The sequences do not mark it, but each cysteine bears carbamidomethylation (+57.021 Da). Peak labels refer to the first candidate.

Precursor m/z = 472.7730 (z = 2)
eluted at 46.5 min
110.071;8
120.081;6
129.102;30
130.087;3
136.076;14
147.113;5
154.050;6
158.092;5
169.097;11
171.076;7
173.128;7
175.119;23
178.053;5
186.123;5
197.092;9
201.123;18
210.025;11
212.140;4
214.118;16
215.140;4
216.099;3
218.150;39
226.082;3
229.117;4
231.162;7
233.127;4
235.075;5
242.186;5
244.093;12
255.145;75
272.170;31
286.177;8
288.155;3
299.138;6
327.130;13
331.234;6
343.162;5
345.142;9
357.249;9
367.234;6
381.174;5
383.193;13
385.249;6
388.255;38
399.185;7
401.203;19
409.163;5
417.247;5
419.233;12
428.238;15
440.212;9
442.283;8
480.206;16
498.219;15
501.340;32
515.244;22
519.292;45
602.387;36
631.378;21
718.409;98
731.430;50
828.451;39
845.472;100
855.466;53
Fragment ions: 845.472 is y8 | 731.430 is y7 | 828.451 is y8-NH3 | 218.150 is y2 | 388.255 is y4 | 602.387 is y6 | 501.340 is y5 | 401.203 is internal ETLG | 201.123 is y2-NH3 | 214.118 is b2 | 327.130 is internal NET-H2O | 345.142 is internal NET | 197.092 is b2-NH3 | 331.234 is y3 | 343.162 is b3 | 186.123 is a2
Putative peptide: VNETLGIKA
How sure: firm
Elemental formula: C41H73N11O14; Precursor mass error: -2.5 ppm; Explained intensity: 39%; Bond coverage: 7 of 8; Species: Chlamydomonas reinhardtii; Precursor neutral mass: 943.531 Da

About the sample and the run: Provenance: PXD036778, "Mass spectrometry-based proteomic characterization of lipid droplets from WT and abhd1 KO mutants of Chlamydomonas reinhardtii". The biological source of the sample is Chlamydomonas reinhardtii. Sample details: material: isolated lipid droplets; treatment: nitrogen starvation; genotype: abhd1-1 knockout. Proteins were cut into peptides with trypsin. Analysis was carried out on Q Exactive HF.